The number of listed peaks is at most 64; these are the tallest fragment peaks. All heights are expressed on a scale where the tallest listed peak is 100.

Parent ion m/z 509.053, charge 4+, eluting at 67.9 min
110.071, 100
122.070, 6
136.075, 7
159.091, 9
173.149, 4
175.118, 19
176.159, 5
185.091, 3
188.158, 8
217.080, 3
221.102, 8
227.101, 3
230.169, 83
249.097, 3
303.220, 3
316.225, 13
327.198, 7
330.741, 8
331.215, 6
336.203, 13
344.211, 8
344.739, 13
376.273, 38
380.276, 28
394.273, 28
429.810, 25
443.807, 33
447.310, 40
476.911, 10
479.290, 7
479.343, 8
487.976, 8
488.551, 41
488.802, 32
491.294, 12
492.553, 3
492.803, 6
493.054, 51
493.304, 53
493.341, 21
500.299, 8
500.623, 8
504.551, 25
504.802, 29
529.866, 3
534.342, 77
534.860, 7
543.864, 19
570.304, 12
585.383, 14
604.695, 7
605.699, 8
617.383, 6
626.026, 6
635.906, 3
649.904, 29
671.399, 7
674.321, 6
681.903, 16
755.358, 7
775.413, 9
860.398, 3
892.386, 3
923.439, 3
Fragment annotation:
376.273: y1 +K(tmt)
447.310: y2 +A
534.342: y3 +S
671.399: y4 +H
336.203: y4^2
331.215: b1 +(tmt)-T
344.739: b2^2 +K(tmt)
394.273: b3^2 +V
443.807: b4^2 +V
493.341: b5^2 +V
543.864: b6^2 +T
617.383: b7^2 +M(ox)
681.903: b8^2 +E
500.623: b9^3 +H
327.198: y4-H2O^2
534.860: b6-H2O^2
303.220: a1
493.054: p-CH4SO^4
504.551: p-H2O^4
110.071: imm H
230.169: whole tag
493.304: p-CH4SO^4 isotope
504.802: p-H2O^4 isotope
Sequence: (tmt)-TK(tmt)VVVTM(ox)EHSAK(tmt)
Assignment confidence: 0.99
Modified residues: a TMT 6/10/11-plex tag on the N-terminus, a TMT 6/10/11-plex tag on K2, oxidation on M7 and a TMT 6/10/11-plex tag on K12
Elemental formula: C81[13C]12H160N19[15N]3O25S
Matched intensity: 63%
Bond coverage: 11 of 11
Observed mass: 2032.183 Da
Residues the ladder does not order: none

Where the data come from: Species in the dataset: Mus musculus and Rattus norvegicus. Digestion: trypsin. Instrument | Q Exactive HF.